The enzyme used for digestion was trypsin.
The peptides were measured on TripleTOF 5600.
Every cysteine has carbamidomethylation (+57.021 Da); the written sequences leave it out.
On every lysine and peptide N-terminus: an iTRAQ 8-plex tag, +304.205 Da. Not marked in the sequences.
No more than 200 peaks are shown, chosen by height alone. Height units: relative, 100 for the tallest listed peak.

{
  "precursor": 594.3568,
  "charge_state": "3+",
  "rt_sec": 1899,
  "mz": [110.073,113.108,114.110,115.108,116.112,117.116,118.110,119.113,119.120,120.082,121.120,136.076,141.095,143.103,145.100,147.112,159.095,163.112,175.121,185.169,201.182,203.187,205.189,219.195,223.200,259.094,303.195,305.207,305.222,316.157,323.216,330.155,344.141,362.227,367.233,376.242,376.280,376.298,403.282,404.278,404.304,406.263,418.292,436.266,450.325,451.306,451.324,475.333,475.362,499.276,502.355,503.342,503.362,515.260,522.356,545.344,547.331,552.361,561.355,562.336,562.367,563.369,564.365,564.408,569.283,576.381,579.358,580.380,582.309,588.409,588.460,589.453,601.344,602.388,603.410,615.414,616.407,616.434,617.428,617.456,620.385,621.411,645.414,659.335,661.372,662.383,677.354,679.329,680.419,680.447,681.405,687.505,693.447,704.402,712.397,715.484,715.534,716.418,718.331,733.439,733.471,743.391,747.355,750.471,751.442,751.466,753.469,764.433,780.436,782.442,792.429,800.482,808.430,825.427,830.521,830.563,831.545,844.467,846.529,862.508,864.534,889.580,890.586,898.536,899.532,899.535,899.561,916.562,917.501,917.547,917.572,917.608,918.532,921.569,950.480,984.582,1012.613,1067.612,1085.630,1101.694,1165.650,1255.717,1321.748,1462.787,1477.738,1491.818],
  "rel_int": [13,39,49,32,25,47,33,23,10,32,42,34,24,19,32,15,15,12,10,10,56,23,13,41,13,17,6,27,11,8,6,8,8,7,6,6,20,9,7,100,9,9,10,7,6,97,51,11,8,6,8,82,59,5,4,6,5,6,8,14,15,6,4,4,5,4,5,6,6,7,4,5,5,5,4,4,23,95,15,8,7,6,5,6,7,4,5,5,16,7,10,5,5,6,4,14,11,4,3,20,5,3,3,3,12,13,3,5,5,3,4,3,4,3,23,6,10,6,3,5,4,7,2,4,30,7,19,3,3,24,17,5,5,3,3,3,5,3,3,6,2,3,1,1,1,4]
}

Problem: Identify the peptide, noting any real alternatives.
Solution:
1. VVLVDSLATQK (confidence 99%)

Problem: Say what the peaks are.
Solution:
m/z 113.108: reporter ion
m/z 114.110: reporter ion
m/z 115.108: reporter ion
m/z 116.112: reporter ion
m/z 117.116: reporter ion
m/z 118.110: reporter ion
m/z 119.113: reporter ion
m/z 119.120: reporter ion
m/z 121.120: reporter ion
m/z 367.233: y4-H2O++
m/z 376.242: y4++
m/z 376.280: a1
m/z 404.278: b1
m/z 451.324: y1
m/z 475.362: a2
m/z 503.342: b2
m/z 616.434: b3
m/z 680.419: y3
m/z 733.439: y4-H2O
m/z 751.466: y4
m/z 830.521: b5
m/z 846.529: y5-H2O
m/z 864.534: y5
m/z 899.561: b6-H2O
m/z 917.572: b6
m/z 1101.694: b8